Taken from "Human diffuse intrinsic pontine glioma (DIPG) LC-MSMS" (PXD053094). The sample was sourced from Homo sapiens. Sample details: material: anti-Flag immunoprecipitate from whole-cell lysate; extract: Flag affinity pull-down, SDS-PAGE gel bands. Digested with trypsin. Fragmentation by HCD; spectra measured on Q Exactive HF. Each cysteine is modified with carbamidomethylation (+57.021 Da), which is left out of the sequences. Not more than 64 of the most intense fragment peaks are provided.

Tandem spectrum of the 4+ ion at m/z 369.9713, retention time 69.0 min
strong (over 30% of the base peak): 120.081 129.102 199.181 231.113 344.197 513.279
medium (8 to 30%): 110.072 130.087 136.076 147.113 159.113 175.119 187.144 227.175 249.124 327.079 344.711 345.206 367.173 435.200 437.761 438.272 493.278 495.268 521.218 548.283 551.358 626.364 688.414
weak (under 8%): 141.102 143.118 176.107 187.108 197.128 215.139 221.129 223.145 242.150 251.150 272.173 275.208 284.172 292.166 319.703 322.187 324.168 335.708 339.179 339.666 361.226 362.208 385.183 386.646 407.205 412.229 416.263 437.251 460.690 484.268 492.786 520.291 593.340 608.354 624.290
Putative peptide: FTLLQSVHIYKK [high]
Elemental formula: C71H113N17O17
Error: +4.1 ppm
Intensity explained: 43%
Residues whose order the peaks leave open: F1-T2, L4-Q5, S6-V7
Peaks accounted for:
  147.113 y1
  275.208 y2
  438.272 y3
  551.358 y4
  688.414 y5
  344.711 y5^2
  437.761 y7^2
  249.124 b2
  362.208 b3
  129.102 y1-H2O
  130.087 y1-NH3
  492.786 y8-H2O^2
  493.278 y8-NH3^2
  231.113 b2-H2O
  344.197 b3-H2O
  221.129 a2
  324.168 internal-SVH
  437.251 internal-SVHI
  110.072 immonium H
  120.081 immonium F
  136.076 immonium Y